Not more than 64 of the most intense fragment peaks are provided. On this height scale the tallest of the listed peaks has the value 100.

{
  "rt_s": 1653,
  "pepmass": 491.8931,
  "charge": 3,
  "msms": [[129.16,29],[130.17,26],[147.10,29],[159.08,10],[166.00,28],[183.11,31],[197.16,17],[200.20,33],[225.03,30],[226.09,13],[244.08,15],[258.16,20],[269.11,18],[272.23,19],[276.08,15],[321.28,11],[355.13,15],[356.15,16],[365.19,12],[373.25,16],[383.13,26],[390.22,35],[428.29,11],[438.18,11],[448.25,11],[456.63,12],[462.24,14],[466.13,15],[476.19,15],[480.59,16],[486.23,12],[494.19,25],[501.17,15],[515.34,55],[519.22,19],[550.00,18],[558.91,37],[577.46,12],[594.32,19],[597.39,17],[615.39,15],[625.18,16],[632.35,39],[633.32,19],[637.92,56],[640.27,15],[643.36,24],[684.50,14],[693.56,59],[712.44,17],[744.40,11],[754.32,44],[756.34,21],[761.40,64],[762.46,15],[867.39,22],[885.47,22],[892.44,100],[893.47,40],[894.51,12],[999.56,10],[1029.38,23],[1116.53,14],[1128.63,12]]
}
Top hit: AQSASHMELENEK (confidence 0.99)
Mods: none
Molecular formula: C59H96N18O24S
Calculated monoisotopic mass: 1472.6566 Da
Share of listed intensity explained: 49%
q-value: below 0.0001
Observed mass: 1472.657 Da
Order not shown by the fragments: A1-Q2
Peak annotations: 147.10: y1, 276.08: y2, 390.22: y3, 519.22: y4, 632.35: y5, 761.40: y6, 892.44: y7, 1029.38: y8, 515.34: y8++, 1116.53: y9, 558.91: y9++, 594.32: y10++, 637.92: y11++, 200.20: b2, 129.16: y1-H2O, 258.16: y2-H2O, 744.40: y6-NH3, 183.11: b2-NH3, 269.11: b3-H2O, 486.23: p-H2O+++, 633.32: y5 M+1, 762.46: y6 M+1, 893.47: y7 M+1

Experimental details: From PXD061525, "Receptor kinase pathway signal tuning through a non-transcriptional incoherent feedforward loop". Species: Arabidopsis thaliana. Recorded for this sample: treatment: CLE45 peptide; material: roots; dose: 20 nM; time: 3 h treatment; extract: anti-GFP immunoprecipitate, gel lane 15-250 kDa. The protease here was trypsin. Acquisition was done on Orbitrap Fusion. Fragment masses are of low resolution, good to about 0.5 m/z.